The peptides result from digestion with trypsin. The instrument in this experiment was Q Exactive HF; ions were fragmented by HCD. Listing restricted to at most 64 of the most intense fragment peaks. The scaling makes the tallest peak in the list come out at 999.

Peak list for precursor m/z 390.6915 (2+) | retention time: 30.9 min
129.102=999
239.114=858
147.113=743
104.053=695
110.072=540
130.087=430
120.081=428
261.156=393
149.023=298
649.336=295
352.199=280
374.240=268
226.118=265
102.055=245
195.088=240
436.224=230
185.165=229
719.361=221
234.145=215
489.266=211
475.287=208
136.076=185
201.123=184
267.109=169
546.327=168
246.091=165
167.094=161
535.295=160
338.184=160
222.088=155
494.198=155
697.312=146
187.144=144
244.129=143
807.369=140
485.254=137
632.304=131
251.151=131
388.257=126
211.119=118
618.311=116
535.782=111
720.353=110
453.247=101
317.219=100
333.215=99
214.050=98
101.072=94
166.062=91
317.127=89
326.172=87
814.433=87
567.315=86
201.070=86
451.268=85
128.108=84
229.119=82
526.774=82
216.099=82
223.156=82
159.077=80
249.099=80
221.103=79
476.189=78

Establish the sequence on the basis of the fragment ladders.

Precursor (2+) at m/z 390.6915: neutral mass 779.368 Da.

y ions read from the C-terminal end; the starting point is water plus a proton (19.018):
y1 147.113: +128.095 = K
y2 234.145: +87.032 = S
y3 333.215: +99.070 = V
y4 436.224: +103.009 = C
y5 535.295: +99.071 = V
y6 649.336: +114.041 = N
Remainder from the last y ion to MH+: 131.04 = M

The peptide matched here is MNVCVSK; its mass is calculated as 779.367 Da.

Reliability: 0.99
Annotation:
imm(M): 104.053
y1-H2O+: 129.102
y1-NH3+: 130.087
y1+: 147.113
y2+: 234.145
b2+: 246.091
NVC internal: 317.127
y3+: 333.215
y4+: 436.224
y5+: 535.295
y6-NH3+: 632.304
y6+: 649.336
Probable second peptide in the scan: VTHLTEDLNK, 3+, precursor 390.54. Ions: b2+ 201.123, y2+ 261.156, b3+ 338.184, y3+ 374.240, b4+ 451.268, y4+ 489.266, y5+ 618.311, y6+ 719.361